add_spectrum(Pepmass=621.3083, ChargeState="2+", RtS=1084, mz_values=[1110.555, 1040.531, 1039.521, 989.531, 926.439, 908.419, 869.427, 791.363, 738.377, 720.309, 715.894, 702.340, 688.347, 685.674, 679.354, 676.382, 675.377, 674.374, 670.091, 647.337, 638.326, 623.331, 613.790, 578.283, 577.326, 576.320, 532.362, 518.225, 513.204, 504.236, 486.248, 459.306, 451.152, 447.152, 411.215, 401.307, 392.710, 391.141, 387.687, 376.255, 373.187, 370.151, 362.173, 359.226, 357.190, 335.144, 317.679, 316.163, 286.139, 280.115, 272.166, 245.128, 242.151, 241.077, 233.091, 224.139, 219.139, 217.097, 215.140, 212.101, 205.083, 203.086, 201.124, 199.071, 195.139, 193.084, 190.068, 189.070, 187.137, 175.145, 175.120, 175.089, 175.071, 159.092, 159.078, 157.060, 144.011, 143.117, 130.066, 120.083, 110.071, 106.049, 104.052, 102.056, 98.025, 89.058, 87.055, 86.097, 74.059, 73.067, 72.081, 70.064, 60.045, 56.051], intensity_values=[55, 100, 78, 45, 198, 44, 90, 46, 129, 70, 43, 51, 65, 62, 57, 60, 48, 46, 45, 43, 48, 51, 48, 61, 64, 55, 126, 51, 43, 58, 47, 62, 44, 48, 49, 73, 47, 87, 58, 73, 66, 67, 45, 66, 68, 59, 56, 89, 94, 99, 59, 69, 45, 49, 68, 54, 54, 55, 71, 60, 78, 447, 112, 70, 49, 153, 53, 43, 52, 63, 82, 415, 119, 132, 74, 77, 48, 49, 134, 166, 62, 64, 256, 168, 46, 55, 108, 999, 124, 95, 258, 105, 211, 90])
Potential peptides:
#1 MALGMTDLFSR (0.90)
PTMs: none; Molecular formula: C53H88N14O16S2; Calculated mass: 1240.5944 Da; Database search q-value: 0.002; Specificity: one end was not made by the enzyme; Residues the ladder does not order: T6-D7, L8-S10
Assigned peaks: 60.045 -> imm S, 74.059 -> imm T, 86.097 -> imm L/I, 104.052 -> imm M, 120.083 -> imm F, 175.089 -> a2, 175.120 -> y1, 203.086 -> b2, 242.151 -> int(ALG), 245.128 -> y2-NH3, 373.187 -> b4, 504.236 -> b5, 720.309 -> b7, 738.377 -> y6, 869.427 -> y7, 908.419 -> y8-H2O, 926.439 -> y8, 1039.521 -> y9, 1040.531 -> y9 iso1, 1110.555 -> y10

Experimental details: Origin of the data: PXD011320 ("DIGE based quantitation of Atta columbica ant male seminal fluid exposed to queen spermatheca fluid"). Cleavage enzyme: trypsin. MS/MS acquired on 6550 iFunnel Q-TOF LC/MS.